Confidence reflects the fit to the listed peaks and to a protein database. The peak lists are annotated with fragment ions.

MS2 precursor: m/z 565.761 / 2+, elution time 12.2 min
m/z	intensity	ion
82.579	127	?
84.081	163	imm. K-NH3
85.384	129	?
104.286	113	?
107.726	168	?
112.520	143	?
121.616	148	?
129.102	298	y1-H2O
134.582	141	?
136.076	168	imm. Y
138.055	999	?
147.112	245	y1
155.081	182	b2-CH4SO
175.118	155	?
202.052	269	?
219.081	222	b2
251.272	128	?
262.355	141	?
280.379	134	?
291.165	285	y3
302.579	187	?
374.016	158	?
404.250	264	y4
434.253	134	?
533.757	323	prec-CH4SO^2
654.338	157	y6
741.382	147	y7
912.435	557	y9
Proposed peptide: AM(ox)GNSSYLGSK
Certainty: 99%
Alternatives: none
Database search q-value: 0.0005; Taxon: Aspergillus brasiliensis; Observed mass: 1129.507 Da; Order not shown by the fragments: A1-M2, G3-N4, S6-Y7, G9-S10

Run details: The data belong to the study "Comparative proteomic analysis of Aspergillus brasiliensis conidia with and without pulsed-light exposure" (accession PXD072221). The origin of the sample is Aspergillus brasiliensis CBS 101740. The sample: strain: CBS 101740; material: conidia; treatment: untreated control; dose: 0 J/cm2. Cleaved with trypsin. Measured on Q Exactive HF.